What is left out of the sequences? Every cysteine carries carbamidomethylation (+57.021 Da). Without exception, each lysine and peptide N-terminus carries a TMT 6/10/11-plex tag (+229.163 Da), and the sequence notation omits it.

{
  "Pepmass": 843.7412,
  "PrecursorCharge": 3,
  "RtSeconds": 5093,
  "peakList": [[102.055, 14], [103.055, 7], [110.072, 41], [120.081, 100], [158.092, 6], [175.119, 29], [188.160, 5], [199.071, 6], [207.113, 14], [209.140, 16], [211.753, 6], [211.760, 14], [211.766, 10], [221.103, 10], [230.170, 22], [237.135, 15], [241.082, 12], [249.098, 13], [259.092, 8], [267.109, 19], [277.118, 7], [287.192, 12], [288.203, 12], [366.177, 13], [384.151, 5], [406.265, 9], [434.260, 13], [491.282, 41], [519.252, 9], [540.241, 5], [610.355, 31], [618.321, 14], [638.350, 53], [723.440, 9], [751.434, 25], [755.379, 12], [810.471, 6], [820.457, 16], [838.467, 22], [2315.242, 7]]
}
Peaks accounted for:
175.119	y1+
519.252	y4+
618.321	y5+
755.379	y6+
287.192	b1+
434.260	b2+
491.282	b3+
638.350	b4+
751.434	b5+
838.467	b6+
158.092	y1-NH3+
820.457	b6-H2O+
406.265	a2+
610.355	a4+
723.440	a5+
810.471	a6+
209.140	int(HV-CO)
237.135	int(HV)
241.082	int(EE-H2O)
249.098	int(EH-H2O)
259.092	int(EE)
267.109	int(EH)
277.118	int(FE)
366.177	int(VEH)
102.055	E immonium
110.072	H immonium
120.081	F immonium
230.170	whole tag
Putative peptide: GFGFLSFEEESSVEHVTNER
Posterior probability: 99%
Modifications: only the fixed ones | Molecular formula: C109[13C]4H166N27[15N]O38 | Theoretical neutral mass: 2528.2022 Da | Mass error: -0.2 ppm | Matched intensity: 85% | Precursor neutral mass: 2528.202 Da | Stretches of unproven order: F7-E14, T17-E19

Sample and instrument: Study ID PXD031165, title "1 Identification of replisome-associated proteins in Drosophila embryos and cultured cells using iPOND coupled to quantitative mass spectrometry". The sample was prepared from Drosophila melanogaster. Sample conditions: material: whole embryos; time: 3-5 h after egg laying (post-MZT); extract: iPOND streptavidin pull-down of EdU-labelled nascent chromatin; multiplexed conditions: EdU pulse and thymidine chase replicates. The peptides come from proteins digested with trypsin. Ions fragmented via HCD.